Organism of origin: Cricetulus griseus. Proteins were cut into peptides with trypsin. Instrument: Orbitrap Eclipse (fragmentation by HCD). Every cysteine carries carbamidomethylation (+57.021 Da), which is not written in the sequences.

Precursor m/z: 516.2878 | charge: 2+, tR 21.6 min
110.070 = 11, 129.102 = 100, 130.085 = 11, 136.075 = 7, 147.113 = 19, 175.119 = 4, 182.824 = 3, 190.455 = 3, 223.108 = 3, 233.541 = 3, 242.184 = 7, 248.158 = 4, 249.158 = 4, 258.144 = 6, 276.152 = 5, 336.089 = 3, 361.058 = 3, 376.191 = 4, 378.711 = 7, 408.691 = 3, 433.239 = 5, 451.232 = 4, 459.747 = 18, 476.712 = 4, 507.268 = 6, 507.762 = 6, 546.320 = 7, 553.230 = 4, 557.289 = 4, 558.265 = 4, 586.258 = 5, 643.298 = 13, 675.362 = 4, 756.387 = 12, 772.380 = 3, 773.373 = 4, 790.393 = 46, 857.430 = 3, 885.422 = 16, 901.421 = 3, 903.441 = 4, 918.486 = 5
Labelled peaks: 129.102 is y1-H2O, 790.393 is y7, 147.113 is y1, 459.747 is y8 2+, 130.085 is y1-NH3, 242.184 is b2, 546.320 is y5, 433.239 is y4, 918.486 is y8, 773.373 is y7-NH3, 675.362 is y6, 248.158 is y2, 451.232 is y8-NH3 2+, 772.380 is y7-H2O
Candidate: LKDELANTK
ID confidence: 99%
PTMs: none; Molecular formula: C44H78N12O16; Calculated mass: 1030.5659 Da; Precursor mass error: -4.7 ppm; Intensity explained: 61%; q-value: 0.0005; Neutral mass: 1030.561 Da; Residues the ladder does not order: A6-N7